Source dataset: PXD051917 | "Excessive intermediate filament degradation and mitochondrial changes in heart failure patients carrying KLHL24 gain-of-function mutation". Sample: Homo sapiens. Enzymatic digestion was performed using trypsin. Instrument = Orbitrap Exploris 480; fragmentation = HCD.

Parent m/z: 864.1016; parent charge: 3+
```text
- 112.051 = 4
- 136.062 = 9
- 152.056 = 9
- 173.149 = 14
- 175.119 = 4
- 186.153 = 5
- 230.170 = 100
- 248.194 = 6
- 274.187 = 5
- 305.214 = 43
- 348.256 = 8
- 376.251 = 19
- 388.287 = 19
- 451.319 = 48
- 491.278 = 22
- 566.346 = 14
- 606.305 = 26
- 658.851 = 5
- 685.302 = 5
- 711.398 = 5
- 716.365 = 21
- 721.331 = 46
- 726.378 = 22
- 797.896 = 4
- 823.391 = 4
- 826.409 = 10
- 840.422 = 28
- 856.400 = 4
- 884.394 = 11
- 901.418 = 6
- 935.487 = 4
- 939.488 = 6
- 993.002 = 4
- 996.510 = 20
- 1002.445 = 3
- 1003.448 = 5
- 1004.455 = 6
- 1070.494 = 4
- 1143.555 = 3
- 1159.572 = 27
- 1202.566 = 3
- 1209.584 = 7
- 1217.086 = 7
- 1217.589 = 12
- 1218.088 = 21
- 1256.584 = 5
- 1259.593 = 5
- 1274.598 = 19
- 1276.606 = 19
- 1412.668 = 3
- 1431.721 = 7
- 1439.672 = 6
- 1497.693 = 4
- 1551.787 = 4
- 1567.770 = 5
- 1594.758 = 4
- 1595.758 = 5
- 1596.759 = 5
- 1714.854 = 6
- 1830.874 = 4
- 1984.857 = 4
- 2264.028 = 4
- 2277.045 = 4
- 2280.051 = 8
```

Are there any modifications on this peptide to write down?
Yes, it has a TMTpro tag on the N-terminus, a TMTpro tag on K6, carbamidomethylation on C12 and a TMTpro tag on K14.

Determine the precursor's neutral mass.
2589.283 Da, found by subtracting 1.00728 from the m/z and multiplying the difference by 3.

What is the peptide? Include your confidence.
(tmtpro)-ADDDYK(tmtpro)DYGVNC(cam)DK(tmtpro)
Conf.: 99%
Also possible: nothing close

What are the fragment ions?
451.319,y1
721.331,b4
305.214,tag ion
840.422,y4
1159.572,y7
606.305,b3
726.378,y3
491.278,b2
716.365,b7(2+)
996.510,y6
376.251,b1
1274.598,y8
566.346,y2
884.394,b5
826.409,b9(2+)
348.256,a1
1431.721,b7
939.488,y5
711.398,int. DYK(tmtpro)
658.851,b6(2+)
1256.584,y8-H2O
823.391,y4-NH3
856.400,a5
935.487,y10(2+)
1070.494,b13(2+)
797.896,b8(2+)
993.002,y11(2+)

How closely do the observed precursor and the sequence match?
The theoretical m/z is 864.1019, which gives an error of -0.3 ppm.